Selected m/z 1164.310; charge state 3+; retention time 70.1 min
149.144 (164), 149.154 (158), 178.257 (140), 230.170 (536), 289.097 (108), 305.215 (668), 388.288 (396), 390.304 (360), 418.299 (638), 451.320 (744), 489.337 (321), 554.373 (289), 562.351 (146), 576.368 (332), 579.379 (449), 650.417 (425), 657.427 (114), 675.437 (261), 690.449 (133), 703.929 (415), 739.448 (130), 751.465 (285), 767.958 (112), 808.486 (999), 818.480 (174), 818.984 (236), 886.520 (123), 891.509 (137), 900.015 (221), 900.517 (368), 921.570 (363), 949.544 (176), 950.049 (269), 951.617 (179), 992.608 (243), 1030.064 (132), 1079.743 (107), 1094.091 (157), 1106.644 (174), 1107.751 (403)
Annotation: 451.320 (y1+ +K(+304.21)), 579.379 (y2+ +Q), 650.417 (y3+ +A), 751.465 (y4+ +T), 808.486 (y5+ +G), 921.570 (y6+ +L), 992.608 (y7+ +A), 1106.644 (y8+ +N), 418.299 (b1+ +(+304.21)-I), 489.337 (b2+ +A), 576.368 (b3+ +S), 675.437 (b4+ +V), 554.373 (b5++ +K(+304.21)), 703.929 (b8++ +PSD), 739.448 (b9++ +A), 767.958 (b10++ +G), 818.480 (b11++ +T), 900.015 (b12++ +Y), 949.544 (b13++ +V), 562.351 (y2-NH3+), 657.427 (b4-H2O+), 891.509 (b12-NH3++), 390.304 (a1+), 289.097 (C(+57.02)Q internal), 690.449 (ASVK(+304.21) internal), 305.215 (tag ion), 818.984 (b11++ M+1), 900.517 (b12++ M+1), 950.049 (b13++ M+1)
Rank 1: (+304.21)-IASVK(+304.21)PSDAGTYVC(+57.02)QAQNALGTAQK(+304.21) - almost certain, 99%
Mods: a TMTpro tag on the N-terminus, a TMTpro tag on K5, carbamidomethylation on C14 and a TMTpro tag on K25
Calculated mass: 3489.9071 Da
Explained intensity: 79%
Bond coverage: 19 of 24
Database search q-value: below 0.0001
Protein match: Basement membrane-specific heparan sulfate proteoglycan core protein (Hspg2, Q05793)
Taxon: Mus musculus
Observed mass: 3489.908 Da
Residues whose order the peaks leave open: P6-D8, C14-Q17

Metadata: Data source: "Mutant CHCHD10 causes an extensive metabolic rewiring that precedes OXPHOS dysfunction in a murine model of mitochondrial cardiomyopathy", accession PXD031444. Sample origin: Mus musculus. Sample conditions: material: heart. The digest was prepared with trypsin. Instrument used: Orbitrap Fusion Lumos. Fragmentation used: HCD.